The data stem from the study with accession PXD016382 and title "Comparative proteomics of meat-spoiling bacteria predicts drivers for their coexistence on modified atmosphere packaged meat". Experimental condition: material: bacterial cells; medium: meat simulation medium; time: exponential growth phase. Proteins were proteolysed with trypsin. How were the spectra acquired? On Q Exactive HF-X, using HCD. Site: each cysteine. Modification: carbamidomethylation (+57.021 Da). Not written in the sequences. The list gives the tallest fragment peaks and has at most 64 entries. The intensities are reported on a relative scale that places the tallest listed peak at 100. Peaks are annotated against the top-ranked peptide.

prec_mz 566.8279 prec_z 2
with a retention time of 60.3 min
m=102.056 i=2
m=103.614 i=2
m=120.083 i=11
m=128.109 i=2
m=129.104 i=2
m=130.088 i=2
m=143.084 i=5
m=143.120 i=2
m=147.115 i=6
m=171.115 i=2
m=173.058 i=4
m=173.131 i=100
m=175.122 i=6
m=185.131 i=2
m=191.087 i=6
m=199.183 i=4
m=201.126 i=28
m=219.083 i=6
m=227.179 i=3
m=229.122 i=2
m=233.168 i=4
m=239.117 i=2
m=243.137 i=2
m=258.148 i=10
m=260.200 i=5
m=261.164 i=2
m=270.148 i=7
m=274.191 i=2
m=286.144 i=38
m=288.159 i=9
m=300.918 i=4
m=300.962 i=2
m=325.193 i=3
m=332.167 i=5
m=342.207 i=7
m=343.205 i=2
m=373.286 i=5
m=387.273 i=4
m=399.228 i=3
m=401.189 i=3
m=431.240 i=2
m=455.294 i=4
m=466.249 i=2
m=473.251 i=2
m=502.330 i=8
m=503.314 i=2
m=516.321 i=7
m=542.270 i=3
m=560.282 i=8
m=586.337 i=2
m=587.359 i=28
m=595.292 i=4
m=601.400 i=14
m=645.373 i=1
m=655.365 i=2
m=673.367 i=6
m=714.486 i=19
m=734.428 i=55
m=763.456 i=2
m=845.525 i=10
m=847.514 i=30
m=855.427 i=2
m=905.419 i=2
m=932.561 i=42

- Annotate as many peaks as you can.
    102.056 E immonium
  120.083 F immonium
  173.058 b2
  175.122 y1
  258.148 a3
  274.191 y2
  286.144 b3
  342.207 int(EIV)
  387.273 y3
  399.228 b4
  516.321 y4
  587.359 y5
  734.428 y6
  847.514 y7

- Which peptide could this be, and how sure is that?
  DGLLFAEIVR
Chance of being right: 0.99

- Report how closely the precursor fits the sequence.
  m/z calculated: 566.8217. Resulting error: +11.0 ppm.

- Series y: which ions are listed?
  y1, y2, y3, y4, y5, y6 and y7.